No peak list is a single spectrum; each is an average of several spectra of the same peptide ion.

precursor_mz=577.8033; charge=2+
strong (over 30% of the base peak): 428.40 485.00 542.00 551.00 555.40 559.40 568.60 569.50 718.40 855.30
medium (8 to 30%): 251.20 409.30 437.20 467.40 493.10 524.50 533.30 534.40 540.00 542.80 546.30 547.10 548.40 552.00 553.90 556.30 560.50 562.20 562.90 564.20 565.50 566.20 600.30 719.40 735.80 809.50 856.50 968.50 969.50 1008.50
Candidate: SVLHYFNFK
Chance of being right: 0.99
PTMs: none; Formula: C57H79N13O13; Share of listed intensity explained: 57%; Bond coverage: 6 of 8; From protein: Periodic tryptophan protein 2 homolog (SPBC713.04c, Q9C1X1); Location: 88-96; Protein's organism: Schizosaccharomyces pombe
Fragment ions: 409.30 -> a4; 428.40 -> y6++; 437.20 -> b4; 485.00 -> y7++; 534.40 -> y8++; 555.40 -> y4; 556.30 -> y4 iso1; 568.60 -> precursor-H2O++; 600.30 -> b5; 718.40 -> y5; 719.40 -> y5 iso1; 855.30 -> y6; 968.50 -> y7; 969.50 -> y7 iso1; 1008.50 -> b8

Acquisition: Sample source (organism): Schizosaccharomyces pombe. Dissociation method: CID. Expect fragment mass errors of up to 0.5 m/z.